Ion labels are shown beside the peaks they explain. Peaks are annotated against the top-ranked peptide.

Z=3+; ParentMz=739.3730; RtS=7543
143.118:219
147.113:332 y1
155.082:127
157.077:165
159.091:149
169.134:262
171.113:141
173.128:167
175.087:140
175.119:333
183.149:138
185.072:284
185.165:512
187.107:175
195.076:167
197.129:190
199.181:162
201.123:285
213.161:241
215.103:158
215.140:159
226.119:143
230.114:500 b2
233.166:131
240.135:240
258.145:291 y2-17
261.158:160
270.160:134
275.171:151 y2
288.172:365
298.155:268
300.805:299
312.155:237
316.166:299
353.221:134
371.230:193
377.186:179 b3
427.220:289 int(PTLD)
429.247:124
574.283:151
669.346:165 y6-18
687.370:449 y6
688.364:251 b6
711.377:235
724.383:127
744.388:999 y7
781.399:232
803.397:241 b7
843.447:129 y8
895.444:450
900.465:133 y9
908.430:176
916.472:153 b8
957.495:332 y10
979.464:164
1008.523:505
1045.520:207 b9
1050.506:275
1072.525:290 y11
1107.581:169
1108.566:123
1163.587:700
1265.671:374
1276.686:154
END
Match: TQFPTLDIEVDGGVGPDTVQK (prob. 99%)
Mods: none
Matched intensity: 32%
Backbone bonds with an ion: 14 of 20
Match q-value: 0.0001
From protein: Ribulose-phosphate 3-epimerase (Rpe, A0A8I6GEB4)
Protein positions: 196-216
Measured neutral mass: 2215.097 Da
Order taken from the database: T1-Q2, P4-L6, P16-V19

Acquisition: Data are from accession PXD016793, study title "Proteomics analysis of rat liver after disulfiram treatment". The origin of the sample is Rattus norvegicus. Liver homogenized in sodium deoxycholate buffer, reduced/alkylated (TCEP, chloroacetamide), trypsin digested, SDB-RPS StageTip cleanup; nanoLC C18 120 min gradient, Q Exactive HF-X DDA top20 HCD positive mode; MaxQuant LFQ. Recorded for this sample: strain: Sprague-Dawley; material: liver; treatment: disulfiram; dose: 100 mg/kg body weight; medium: standard diet; time: 12 weeks. Proteins were cut into peptides with trypsin. Precursors were fragmented using HCD.